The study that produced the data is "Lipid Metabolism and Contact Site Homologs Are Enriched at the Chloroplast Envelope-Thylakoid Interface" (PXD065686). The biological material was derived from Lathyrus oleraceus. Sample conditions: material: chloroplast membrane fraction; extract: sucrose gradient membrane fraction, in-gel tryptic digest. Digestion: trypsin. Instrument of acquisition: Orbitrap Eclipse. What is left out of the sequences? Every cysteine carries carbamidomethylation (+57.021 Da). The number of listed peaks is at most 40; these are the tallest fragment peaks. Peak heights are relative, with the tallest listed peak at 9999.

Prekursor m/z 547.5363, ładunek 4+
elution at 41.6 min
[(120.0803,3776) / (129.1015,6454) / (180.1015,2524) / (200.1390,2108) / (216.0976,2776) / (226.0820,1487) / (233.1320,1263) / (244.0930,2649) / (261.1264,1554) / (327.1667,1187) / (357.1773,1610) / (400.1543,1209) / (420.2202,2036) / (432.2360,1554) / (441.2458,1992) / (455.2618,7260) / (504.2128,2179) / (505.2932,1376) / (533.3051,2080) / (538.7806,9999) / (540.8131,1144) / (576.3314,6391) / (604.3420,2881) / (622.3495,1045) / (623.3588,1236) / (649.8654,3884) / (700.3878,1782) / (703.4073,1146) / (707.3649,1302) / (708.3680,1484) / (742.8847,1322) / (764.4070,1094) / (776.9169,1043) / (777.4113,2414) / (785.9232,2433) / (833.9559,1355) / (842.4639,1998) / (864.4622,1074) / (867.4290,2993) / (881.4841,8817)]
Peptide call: NELM(+15.99)LGNTFAAKPNSKPPNK [near certain, 99%]
Precursor error: +0.3 ppm
Matched intensity: 68%
Bond coverage: 11 of 19
Organism: Pisum sativum
Precursor neutral mass: 2186.116 Da
Residues whose order the peaks leave open: N1-E2, G6-N7, P13-K16, P17-K20
Explained peaks:
881.48,y8
455.26,y4
129.10,y1-18
576.33,y11(2+)
649.87,y12(2+)
120.08,F immonium
216.10,a2
244.09,b2
785.92,y15(2+)
777.41,y15-17(2+)
504.21,b4
200.14,int(AK)
842.46,y16(2+)
441.25,y8(2+)
700.39,y13(2+)
357.18,b3
261.13,int(LM(+15.99))
432.24,y8-18(2+)
226.08,b2-18
505.29,y9(2+)
833.96,y16-17(2+)
233.13,int(LM(+15.99)-28)
540.81,y10(2+)
864.46,y8-17
776.92,y15-18(2+)